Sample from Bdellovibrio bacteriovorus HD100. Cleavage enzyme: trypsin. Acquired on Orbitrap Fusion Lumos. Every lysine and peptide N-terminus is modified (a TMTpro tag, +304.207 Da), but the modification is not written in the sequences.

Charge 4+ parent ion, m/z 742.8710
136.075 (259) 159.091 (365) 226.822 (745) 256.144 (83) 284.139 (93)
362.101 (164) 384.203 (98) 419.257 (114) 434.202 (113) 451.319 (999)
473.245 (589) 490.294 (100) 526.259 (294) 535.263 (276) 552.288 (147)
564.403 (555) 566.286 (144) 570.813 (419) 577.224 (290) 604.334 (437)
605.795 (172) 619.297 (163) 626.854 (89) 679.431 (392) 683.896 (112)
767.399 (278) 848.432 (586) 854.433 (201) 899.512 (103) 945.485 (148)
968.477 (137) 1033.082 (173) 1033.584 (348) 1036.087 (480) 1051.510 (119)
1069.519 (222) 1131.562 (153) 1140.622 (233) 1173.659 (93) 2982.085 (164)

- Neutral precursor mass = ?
  The m/z less the proton mass (1.00728), all multiplied by 4, is 2967.455 Da.

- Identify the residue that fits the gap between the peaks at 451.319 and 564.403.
  Between the peaks lies a gap of 113.084, matching leucine or isoleucine (L/I), for which the residue mass is 113.084.

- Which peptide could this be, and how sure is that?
  NANYSNTWIDMDVPGSGYDLK
Certainty: 99%

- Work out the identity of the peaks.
  imm. Y	136.075
imm. W	159.091
int. DMD	362.101
b1	419.257
y1	451.319
b2	490.294
y2	564.403
y8++	570.813
int. PGSGYD	577.224
b3	604.334
y3	679.431
b4	767.399
y13-H2O++	848.432
b5	854.433
y5	899.512
b6	968.477
b7-H2O	1051.510
b7	1069.519
y8	1140.622

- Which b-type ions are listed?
  b1, b2, b3, b4, b5, b6 and b7.

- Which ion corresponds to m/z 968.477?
  The m/z 968.477 peak is b6, meaning the first 6 residues (NANYSN), charge 1+.